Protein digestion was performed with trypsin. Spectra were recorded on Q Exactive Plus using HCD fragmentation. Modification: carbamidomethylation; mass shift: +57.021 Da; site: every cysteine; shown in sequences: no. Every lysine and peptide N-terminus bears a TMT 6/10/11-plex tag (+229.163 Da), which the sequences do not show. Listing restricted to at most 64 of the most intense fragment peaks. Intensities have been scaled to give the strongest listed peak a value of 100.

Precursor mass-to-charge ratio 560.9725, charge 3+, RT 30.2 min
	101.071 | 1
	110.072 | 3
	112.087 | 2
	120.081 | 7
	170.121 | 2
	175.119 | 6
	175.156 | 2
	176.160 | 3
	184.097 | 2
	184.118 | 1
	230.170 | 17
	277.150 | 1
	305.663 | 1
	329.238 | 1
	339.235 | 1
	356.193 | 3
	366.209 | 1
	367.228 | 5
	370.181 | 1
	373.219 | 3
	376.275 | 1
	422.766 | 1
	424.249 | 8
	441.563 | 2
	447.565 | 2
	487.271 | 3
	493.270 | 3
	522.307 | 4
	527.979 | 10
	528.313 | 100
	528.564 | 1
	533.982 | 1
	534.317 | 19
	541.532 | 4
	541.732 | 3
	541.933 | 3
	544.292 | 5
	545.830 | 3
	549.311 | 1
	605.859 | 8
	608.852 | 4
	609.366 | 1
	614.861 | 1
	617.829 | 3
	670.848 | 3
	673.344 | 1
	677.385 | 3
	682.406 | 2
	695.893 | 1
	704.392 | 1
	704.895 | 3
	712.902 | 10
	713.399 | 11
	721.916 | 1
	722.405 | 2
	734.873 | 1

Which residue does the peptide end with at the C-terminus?
Residue: arginine (R).

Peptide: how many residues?
10 residues.

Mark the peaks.
110.072  imm(H)
112.087  imm(R-NH3)
120.081  imm(F)
175.119  y1
184.118  b1 2+
230.170  cleaved tag
339.235  a1
356.193  y3-NH3
367.228  b1
373.219  y3
422.766  y5 2+
424.249  b2
493.270  b3-H3PO4
528.313  parent-H3PO4 3+
545.830  y7 2+
605.859  b7-H3PO4 2+
608.852  y9-H3PO4 2+

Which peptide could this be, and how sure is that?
{"HGS[Phospho]FVNKPTR": 0.99}

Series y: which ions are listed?
y1, y3, y5 and y7.